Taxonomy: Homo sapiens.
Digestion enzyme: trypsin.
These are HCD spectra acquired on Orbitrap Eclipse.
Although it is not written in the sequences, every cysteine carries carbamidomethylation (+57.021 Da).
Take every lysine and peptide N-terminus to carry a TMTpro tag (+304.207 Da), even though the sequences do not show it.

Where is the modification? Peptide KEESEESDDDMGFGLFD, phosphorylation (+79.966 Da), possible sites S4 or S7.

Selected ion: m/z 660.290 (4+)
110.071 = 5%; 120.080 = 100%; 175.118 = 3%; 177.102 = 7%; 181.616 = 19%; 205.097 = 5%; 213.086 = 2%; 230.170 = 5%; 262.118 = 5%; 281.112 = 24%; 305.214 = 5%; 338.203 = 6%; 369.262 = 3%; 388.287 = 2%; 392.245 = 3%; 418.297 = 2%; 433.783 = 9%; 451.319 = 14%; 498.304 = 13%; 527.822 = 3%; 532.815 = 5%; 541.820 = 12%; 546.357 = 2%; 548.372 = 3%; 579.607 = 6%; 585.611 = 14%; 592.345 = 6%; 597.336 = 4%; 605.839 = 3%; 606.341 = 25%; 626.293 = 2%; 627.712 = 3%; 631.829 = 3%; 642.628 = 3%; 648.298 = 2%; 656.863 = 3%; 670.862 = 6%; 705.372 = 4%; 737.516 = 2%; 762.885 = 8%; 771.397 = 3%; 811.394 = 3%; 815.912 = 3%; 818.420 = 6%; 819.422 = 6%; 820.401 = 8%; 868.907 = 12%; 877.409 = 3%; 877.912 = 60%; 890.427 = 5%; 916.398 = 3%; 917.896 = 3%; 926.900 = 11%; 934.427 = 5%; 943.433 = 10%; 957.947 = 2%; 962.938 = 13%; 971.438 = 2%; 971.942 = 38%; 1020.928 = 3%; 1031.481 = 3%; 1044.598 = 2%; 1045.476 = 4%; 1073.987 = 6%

Site assignment: S7 (KEESEES[+79.9663]DDDMGFGLFD). Modification at S7 explains b(4)(2+) at 541.820, b(5)(2+) at 606.341 and b(6)(2+) at 670.862; modification at S4 does not.

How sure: fairly confident, 85%
Not ruled out: KEES[+79.9663]EESDDDMGFGLFD [doubtful, 10%]
Annotated peaks, taking the likeliest candidate: 120.080: immonium F, 177.102: internal GF-CO, 205.097: internal GF, 262.118: internal GFG, 281.112: y(2), 305.214: intact tag, 369.262: b(1)(2+), 433.783: b(2)(2+), 498.304: b(3)(2+), 532.815: b(4)-H2O(2+), 541.820: b(4)(2+), 597.336: b(5)-H2O(2+), 606.341: b(5)(2+), 670.862: b(6)(2+), 705.372: b(7)-H3PO4(2+), 737.516: b(1), 762.885: b(8)-H3PO4(2+), 820.401: b(9)-H3PO4(2+), 877.912: b(10)-H3PO4(2+), 917.896: b(10)-H2O(2+), 926.900: b(10)(2+), 943.433: b(11)-H3PO4(2+), 971.942: b(12)-H3PO4(2+), 1020.928: b(12)(2+), 1045.476: b(13)-H3PO4(2+), 1073.987: b(14)-H3PO4(2+)